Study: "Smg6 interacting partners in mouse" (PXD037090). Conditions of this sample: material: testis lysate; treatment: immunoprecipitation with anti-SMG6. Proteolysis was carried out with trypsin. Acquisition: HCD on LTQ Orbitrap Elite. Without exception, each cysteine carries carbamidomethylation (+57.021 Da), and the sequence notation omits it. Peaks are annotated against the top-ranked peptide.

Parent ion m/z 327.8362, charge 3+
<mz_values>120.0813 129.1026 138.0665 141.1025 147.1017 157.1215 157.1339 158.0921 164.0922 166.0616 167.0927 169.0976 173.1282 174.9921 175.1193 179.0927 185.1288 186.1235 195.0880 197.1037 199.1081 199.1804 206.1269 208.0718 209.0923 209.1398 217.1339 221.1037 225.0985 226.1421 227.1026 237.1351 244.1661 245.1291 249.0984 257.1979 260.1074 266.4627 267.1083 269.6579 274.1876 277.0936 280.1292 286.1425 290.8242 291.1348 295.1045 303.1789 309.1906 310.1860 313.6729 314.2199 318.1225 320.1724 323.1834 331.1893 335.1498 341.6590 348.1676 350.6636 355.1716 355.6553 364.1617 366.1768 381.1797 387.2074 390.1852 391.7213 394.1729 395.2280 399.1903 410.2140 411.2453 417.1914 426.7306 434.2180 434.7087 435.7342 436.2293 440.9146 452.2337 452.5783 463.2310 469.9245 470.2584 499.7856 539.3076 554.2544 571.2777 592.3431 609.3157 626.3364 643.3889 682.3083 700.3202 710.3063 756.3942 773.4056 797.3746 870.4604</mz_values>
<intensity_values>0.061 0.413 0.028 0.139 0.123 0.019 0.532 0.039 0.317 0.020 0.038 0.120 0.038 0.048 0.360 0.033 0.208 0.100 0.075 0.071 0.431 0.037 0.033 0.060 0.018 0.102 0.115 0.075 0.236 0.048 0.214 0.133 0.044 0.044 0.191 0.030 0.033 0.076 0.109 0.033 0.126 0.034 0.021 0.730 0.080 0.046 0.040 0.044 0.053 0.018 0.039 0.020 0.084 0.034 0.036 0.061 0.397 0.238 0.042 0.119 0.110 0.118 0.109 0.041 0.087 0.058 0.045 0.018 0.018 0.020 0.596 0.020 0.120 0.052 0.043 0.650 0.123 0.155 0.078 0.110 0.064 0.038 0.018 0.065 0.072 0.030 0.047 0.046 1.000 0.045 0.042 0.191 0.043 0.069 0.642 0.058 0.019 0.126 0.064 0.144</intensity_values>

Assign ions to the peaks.
ion	m/z
y1	175.1193
y2	335.1498
y3	434.2180
y4	571.2777
y4++	286.1425
y5	700.3202
y5++	350.6636
y6	797.3746
y6++	399.1903
y6+++	266.4627
y7++	434.7087
b2	185.1288
y1-NH3	158.0921
y2-NH3	318.1225
y3-NH3	417.1914
y4-NH3	554.2544
y5-H2O	682.3083
y5-H2O++	341.6590
y6-H2O++	390.1852
a2	157.1339
int AP-CO	141.1025
int AP	169.0976
int PE-CO	199.1081
int PE-H2O	209.0923
int HV-CO	209.1398
int PE	227.1026
int HV	237.1351
int EH-H2O	249.0984
int VC	260.1074
int EH	267.1083
int EHV-H2O	348.1676
int PEH	364.1617
int EHV	366.1768
int PEHV	463.2310

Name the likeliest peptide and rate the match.
IAPEHVCR
Probability: 0.99